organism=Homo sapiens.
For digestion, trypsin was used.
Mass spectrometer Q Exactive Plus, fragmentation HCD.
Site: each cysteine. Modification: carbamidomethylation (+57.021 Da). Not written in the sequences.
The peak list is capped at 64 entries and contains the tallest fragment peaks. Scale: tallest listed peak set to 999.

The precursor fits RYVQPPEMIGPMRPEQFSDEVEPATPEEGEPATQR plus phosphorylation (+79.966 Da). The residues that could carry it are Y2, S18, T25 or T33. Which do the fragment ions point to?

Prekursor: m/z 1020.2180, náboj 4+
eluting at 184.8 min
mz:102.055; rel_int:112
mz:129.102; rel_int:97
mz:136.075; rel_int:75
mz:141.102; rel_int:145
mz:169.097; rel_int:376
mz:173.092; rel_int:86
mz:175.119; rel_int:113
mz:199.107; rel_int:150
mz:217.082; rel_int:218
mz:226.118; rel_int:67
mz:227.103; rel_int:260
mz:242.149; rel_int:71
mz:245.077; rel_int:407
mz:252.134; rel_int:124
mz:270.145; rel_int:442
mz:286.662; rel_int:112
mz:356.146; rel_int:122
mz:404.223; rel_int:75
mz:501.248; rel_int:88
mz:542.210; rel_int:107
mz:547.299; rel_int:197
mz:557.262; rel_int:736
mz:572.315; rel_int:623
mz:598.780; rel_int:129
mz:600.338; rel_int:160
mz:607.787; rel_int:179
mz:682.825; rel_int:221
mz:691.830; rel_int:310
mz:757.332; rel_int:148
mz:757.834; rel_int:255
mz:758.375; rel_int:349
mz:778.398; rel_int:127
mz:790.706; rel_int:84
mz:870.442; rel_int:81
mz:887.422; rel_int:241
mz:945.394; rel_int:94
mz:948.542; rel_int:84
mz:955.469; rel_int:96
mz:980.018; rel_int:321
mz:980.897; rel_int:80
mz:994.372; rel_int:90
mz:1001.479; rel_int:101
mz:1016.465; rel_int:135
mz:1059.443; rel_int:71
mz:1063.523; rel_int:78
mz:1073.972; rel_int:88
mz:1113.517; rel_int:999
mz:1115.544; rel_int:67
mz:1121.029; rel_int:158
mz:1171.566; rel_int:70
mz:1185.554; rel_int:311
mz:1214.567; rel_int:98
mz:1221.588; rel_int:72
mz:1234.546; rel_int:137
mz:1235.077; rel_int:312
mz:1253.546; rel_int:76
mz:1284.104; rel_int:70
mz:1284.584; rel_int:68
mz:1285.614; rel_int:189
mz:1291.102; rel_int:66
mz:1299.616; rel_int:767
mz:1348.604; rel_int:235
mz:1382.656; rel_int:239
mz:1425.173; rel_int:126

The modification must be on S18, not on T25, to fit y11(2+) at 607.787, b20(2+) at 1234.546 and y12 at 1285.614. Ion evidence (y10(2+) at 557.262, y5 at 572.315 and y10 at 1113.517) fits S18, not T33. b4 at 547.299, b13(2+) at 778.398 and b8 at 1001.479: consistent with S18, not with Y2. The location is S18: RYVQPPEMIGPMRPEQFS[+79.9663]DEVEPATPEEGEPATQR.

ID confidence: 99%
Peaks accounted for:
102.055: Imm-E
136.075: Imm-Y
141.102: internal PA-CO
169.097: internal PA
173.092: internal AT
175.119: y1
199.107: internal TP
217.082: internal DE-CO
226.118: internal QP
227.103: internal PE
245.077: internal DE
252.134: internal PAT-H2O
270.145: internal PAT
286.662: y5(2+)
356.146: internal PEE
404.223: y3
501.248: b8(2+)
542.210: internal PEEGE
547.299: b4
557.262: y10(2+)
572.315: y5
598.780: y11-H2O(2+)
607.787: y11(2+)
682.825: y13-H2O(2+)
691.830: y13(2+)
758.375: y7
778.398: b13(2+)
870.442: b7
887.422: y8
955.469: b16(2+)
1001.479: b8
1016.465: y9
1063.523: b18-H3PO4(2+)
1113.517: y10
1121.029: b19-H3PO4(2+)
1185.554: b20-H3PO4(2+)
1214.567: y11
1234.546: b20(2+)
1285.614: y12
1291.102: y23-H3PO4(2+)
1299.616: b22-H3PO4(2+)
1348.604: b22(2+)
1382.656: y13